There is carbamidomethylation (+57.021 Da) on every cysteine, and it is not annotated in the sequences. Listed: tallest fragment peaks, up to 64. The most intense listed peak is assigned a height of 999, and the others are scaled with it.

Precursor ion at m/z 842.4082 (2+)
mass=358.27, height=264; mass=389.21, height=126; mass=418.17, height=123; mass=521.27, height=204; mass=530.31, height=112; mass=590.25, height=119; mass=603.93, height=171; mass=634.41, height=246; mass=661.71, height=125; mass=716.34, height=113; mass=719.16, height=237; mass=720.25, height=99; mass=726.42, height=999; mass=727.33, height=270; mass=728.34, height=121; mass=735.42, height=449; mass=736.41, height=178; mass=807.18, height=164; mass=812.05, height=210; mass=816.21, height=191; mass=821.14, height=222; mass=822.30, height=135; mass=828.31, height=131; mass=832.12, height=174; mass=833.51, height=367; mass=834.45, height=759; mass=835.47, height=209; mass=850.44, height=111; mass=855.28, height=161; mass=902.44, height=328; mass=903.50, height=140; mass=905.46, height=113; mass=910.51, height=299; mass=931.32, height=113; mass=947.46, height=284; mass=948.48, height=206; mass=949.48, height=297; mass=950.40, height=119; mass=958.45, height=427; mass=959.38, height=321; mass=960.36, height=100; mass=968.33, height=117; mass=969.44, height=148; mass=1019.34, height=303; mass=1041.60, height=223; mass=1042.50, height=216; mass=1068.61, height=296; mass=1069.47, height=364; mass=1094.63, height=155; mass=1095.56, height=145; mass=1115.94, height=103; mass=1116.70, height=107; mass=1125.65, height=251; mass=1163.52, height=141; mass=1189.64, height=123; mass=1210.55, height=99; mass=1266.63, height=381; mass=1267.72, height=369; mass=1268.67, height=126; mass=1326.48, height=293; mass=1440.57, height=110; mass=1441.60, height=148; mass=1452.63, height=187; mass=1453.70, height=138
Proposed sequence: CAGEGDFIVTLYNPK
Chance of being right: 0.99
PTMs: only the fixed ones | Formula: C75H114N18O24S | Theoretical neutral mass: 1682.7974 Da | Explained intensity: 44% | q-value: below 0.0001 | Protein match: Precorrin-3B C(17)-methyltransferase (cobJ, A0AAC9QUV4) | Protein's organism: Eubacterium limosum | Precursor neutral mass: 1682.802 Da | Order taken from the database: C1-A2, G3-E4, G5-D6, P14-K15
Annotation:
mz,ion
834.45,y7
735.42,y6
1266.63,y11
1267.72,y11+i
833.51,precursor-H2O²⁺
949.48,b9
1326.48,b12
947.46,y8
358.27,y3
634.41,y5
719.16,b7-H2O
835.47,y7+i
948.48,y8+i
521.27,y4
1452.63,y13
736.41,y6+i
1094.63,y9
1163.52,b11
1453.70,y13+i
418.17,b4
950.40,b9+i
590.25,b6
931.32,b9-H2O
850.44,b8
1440.57,b13
720.25,b7-H2O+i

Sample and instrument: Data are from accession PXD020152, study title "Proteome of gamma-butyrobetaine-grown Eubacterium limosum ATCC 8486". Derived from Eubacterium limosum. Sample details: strain: ATCC 8486; genome: CP019962.1; material: cells; treatment: gamma-butyrobetaine as growth substrate; dose: 50 mM; medium: defined anaerobic low salt medium. The sample was digested using trypsin. Tandem mass spectra were obtained on Orbitrap Fusion. The fragment scans are low resolution (about ±0.5 m/z).